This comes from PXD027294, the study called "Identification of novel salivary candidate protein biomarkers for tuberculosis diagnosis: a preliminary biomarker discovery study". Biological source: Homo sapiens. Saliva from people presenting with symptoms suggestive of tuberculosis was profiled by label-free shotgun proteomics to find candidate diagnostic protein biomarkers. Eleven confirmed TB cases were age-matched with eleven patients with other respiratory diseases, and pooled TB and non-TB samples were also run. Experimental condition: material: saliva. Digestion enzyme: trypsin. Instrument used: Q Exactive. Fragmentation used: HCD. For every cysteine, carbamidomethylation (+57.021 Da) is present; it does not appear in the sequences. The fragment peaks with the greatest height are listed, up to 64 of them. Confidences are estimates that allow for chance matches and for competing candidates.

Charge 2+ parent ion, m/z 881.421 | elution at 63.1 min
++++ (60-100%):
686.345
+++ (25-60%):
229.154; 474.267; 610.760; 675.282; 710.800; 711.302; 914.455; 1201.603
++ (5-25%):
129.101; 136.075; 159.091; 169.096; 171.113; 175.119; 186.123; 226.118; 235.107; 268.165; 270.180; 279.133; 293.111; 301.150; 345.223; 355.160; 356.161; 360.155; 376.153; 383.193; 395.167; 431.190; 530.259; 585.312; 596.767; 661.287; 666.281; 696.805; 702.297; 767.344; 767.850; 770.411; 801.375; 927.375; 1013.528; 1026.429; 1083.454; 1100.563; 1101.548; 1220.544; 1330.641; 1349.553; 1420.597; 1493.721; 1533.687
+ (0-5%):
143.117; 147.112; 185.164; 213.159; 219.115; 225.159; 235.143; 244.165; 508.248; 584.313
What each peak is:
mz,ion
229.154,y2 +PL
186.123,b2 +KG
301.150,b3 +D
927.375,b8
1026.429,b9 +V
1083.454,b10 +G
610.760,b11²⁺ +H
1349.553,b12 +E
675.282,b12²⁺
1420.597,b13 +A
710.800,b13²⁺
1533.687,b14 +L
767.344,b14²⁺
169.096,b2-NH3
666.281,b12-H2O²⁺
395.167,GHEA internal
711.302,b13²⁺ 13C
767.850,b14²⁺ 13C
Call: KGDTFSCMVGHEALPL (very strong)
Modifications: only the fixed ones
Monoisotopic mass: 1760.8226 Da
Explained intensity: 39%
Protein: Immunoglobulin heavy constant alpha 1 (IGHA1, P01876)
Organism: Homo sapiens
Cleavage: one end was not made by the enzyme
Residues whose order the peaks leave open: K1-G2, T4-M8, P15-L16